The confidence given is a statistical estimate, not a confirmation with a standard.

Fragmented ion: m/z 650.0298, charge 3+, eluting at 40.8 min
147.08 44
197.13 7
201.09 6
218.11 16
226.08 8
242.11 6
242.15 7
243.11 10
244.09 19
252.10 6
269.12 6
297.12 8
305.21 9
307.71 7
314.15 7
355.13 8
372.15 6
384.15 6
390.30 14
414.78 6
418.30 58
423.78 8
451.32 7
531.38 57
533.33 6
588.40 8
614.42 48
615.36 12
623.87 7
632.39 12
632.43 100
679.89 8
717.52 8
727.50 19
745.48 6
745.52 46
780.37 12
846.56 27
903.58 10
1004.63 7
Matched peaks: 147.08 -> y1; 218.11 -> y2; 418.30 -> b1; 531.38 -> b2; 632.43 -> b3; 745.52 -> b4; 846.56 -> b5; 903.58 -> b6; 1004.63 -> b7; 201.09 -> y2-NH3; 314.15 -> y3-H2O; 614.42 -> b3-H2O; 727.50 -> b4-H2O; 390.30 -> a1; 717.52 -> a4; 242.15 -> QI internal; 243.11 -> QN internal; 244.09 -> QD internal; 372.15 -> QDQ internal; 305.21 -> tag ion
Peptide: (tmtpro)-IITITGTQDQIQNAQ [99%]
Chemical formula: C77[13C]7H143N21[15N]2O29; Theoretical neutral mass: 1947.0598 Da; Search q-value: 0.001; Protein match: Heterogeneous nuclear ribonucleoprotein K (Hnrnpk, P61979); Specificity: one end was not made by the enzyme

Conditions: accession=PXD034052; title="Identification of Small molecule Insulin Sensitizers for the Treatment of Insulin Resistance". The sample is from Mus musculus. Conditions of this sample: multiplex: pooled TMTpro-16plex channels of mixed experimental conditions. Proteins were proteolysed with trypsin. Mass spectrometer: Orbitrap Eclipse. Fragmentation method: HCD.